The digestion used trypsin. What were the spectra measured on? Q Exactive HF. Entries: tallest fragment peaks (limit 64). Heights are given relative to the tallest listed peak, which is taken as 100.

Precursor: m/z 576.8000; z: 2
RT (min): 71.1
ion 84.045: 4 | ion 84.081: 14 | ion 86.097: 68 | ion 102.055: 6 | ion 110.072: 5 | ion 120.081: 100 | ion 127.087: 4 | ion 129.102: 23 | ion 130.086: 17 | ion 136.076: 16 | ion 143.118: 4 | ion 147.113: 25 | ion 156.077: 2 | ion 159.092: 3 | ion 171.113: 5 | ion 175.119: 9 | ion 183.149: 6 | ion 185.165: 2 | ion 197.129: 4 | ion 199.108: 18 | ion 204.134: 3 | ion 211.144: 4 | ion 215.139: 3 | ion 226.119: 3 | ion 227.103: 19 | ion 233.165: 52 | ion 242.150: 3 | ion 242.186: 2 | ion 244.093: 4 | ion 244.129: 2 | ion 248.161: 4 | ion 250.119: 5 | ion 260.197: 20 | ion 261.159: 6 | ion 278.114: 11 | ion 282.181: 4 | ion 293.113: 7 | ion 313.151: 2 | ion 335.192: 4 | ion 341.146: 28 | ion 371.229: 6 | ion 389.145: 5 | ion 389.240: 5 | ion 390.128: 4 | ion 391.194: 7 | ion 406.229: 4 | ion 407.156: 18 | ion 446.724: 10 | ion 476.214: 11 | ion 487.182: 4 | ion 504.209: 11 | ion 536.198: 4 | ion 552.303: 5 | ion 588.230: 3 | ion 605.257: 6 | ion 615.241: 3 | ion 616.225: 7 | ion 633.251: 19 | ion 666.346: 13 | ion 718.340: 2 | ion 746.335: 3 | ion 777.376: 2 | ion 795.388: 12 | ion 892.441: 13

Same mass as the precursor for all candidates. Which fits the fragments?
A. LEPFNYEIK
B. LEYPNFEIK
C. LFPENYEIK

Option C, LFPENYEIK. b and y ions matched in the spectrum: 5 for A, 3 for B and 9 for C.

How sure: 0.99
Fragment ions: 84.05 = immonium E-H2O, 84.08 = immonium K-NH3, 86.10 = immonium L/I, 102.06 = immonium E, 120.08 = immonium F, 129.10 = y1-H2O, 130.09 = y1-NH3, 136.08 = immonium Y, 147.11 = y1, 199.11 = int PE-CO, 227.10 = int PE, 233.17 = a2, 242.19 = y2-H2O, 244.09 = int EN, 250.12 = int NY-CO, 260.20 = y2, 261.16 = b2, 278.11 = int NY, 293.11 = int YE, 341.15 = int PEN, 371.23 = y3-H2O, 389.15 = int ENY-H2O, 389.24 = y3, 407.16 = int ENY, 446.72 = y7++, 504.21 = int PENY, 536.20 = int ENYE, 552.30 = y4, 633.25 = int PENYE, 666.35 = y5, 746.34 = int PENYEI, 777.38 = y6-H2O, 795.39 = y6, 892.44 = y7